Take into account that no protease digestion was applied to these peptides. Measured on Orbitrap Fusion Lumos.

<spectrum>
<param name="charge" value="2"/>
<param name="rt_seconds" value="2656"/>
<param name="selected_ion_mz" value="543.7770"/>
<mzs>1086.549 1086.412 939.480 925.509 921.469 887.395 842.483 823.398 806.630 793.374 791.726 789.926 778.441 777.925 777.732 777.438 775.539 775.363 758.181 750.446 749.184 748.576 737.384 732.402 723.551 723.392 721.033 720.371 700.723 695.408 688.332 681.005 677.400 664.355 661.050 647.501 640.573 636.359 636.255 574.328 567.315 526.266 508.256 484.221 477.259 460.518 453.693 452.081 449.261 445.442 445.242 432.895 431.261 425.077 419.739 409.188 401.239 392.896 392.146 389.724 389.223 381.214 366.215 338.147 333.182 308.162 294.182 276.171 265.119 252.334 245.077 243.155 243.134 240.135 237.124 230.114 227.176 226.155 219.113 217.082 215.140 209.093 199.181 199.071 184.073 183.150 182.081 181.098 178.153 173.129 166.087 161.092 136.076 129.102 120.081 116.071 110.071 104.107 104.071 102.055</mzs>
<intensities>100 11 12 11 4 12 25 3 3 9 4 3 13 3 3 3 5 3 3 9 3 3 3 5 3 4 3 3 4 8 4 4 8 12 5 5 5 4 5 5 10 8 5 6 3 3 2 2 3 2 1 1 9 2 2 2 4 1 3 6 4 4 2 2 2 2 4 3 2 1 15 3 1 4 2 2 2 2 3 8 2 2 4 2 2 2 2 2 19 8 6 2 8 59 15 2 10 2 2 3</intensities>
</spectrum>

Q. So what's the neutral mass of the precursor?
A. Neutral mass = 2 × (m/z − 1.00728) = 1085.539 Da.

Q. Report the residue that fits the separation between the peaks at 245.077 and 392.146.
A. The spacing comes out at 147.069. That corresponds to phenylalanine (F), residue mass 147.068.

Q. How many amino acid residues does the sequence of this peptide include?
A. Length: 9 residues.

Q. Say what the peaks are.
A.
mz,ion
1086.549,p
842.483,y7
120.081,F immonium
245.077,b2
567.315,y5
793.374,b7
695.408,y6
677.400,y6-H2O
217.082,a2
166.087,y1
688.332,b6-H2O
294.182,y2
381.214,y3
921.469,b8
276.171,y2-H2O
775.363,b7-H2O
392.146,b3
102.055,E immonium
477.259,y8-H2O++

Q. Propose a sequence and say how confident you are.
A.
  DEFKSVSKF - 99%

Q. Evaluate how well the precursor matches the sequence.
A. The m/z calculates to 543.7769, so the error is +0.1 ppm.

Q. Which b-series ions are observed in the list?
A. b2, b3, b7 and b8.

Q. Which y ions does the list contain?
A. y1, y2, y3, y5, y6 and y7.

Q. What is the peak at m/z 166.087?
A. You are looking at y1 at m/z 166.087, which corresponds to the last residue (F), charge 1+.